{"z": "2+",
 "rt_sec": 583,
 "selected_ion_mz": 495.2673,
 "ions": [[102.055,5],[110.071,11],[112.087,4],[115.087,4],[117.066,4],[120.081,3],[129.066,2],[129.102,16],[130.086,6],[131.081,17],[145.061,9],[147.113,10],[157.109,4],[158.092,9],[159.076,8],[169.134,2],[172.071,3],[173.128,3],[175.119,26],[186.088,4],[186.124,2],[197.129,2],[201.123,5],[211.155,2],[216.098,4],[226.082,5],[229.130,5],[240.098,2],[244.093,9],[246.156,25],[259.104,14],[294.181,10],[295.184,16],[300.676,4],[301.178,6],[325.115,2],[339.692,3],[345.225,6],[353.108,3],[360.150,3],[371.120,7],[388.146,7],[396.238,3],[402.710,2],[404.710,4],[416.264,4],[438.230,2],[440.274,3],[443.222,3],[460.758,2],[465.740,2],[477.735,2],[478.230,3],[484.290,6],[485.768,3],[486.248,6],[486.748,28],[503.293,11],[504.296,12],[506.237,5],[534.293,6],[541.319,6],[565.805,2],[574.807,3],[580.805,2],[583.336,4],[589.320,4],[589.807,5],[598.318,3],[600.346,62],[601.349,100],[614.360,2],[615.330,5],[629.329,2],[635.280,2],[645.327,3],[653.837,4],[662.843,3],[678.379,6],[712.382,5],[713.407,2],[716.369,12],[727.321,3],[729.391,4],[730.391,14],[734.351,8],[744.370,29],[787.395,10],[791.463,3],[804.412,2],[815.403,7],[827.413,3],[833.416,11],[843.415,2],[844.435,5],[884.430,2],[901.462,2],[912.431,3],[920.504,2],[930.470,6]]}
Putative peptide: RVVEMEAR
Match probability: 90%
Modifications: none
Precursor mass error: +7.7 ppm
Share of listed intensity explained: 24%
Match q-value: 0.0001
Peak identities:
102.06	imm(E)
112.09	imm(R-NH3)
157.11	y1-H2O
158.09	y1-NH3
175.12	y1
229.13	y2-NH3
246.16	y2
484.29	b4
486.75	prec-NH3 2+
506.24	y4
615.33	b5
635.28	y5
734.35	y6
744.37	b6
815.40	b7
833.42	y7
Probable second peptide in the scan: SGNEPSAGIR, charge 2, m/z 494.25; its peaks: b2 145.06, b3 259.10, y3 345.23, b4 388.15, y4 416.26, y5 503.29, y6 600.35, y7 729.39

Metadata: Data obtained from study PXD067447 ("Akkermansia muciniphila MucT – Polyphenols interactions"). In terms of species, the sample is from Akkermansia muciniphila ATCC BAA-835. Conditions of this sample: strain: MucT (ATCC BAA-835); material: cells; medium: basal medium; treatment: vehicle control; time: 21 h. Digestion: trypsin. Spectra were acquired by HCD fragmentation; the instrument was Orbitrap Exploris 480.